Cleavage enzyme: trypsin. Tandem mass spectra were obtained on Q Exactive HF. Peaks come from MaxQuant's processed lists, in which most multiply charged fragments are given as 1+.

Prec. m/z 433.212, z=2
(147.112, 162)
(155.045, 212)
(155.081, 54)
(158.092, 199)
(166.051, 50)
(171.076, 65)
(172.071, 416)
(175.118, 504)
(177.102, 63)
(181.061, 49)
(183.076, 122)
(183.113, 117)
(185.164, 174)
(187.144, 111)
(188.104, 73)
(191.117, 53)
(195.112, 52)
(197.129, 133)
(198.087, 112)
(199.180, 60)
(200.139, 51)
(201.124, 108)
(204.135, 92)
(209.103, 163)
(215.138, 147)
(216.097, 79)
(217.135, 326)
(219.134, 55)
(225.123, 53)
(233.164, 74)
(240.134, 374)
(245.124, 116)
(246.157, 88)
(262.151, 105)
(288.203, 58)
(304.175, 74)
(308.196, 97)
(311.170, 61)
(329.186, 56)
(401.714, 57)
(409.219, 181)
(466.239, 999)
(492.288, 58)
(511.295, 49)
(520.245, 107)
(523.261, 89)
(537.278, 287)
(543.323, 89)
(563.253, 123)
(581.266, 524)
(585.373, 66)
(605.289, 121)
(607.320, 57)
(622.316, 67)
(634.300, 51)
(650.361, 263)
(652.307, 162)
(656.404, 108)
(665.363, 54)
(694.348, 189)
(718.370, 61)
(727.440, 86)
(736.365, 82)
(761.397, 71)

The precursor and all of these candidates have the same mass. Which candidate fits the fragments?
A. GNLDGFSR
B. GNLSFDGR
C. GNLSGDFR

GNLDGFSR (A). The b and y ion matches total 7 for A, 4 for B and 4 for C.

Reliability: very high
Peaks accounted for: b2-NH3 (155.05) | y1-NH3 (158.09) | b2 (172.07) | y1 (175.12) | y2-NH3 (245.12) | y2 (262.15) | y3 (409.22) | y4 (466.24) | y5-H2O (563.25) | y5 (581.27) | y6 (694.35)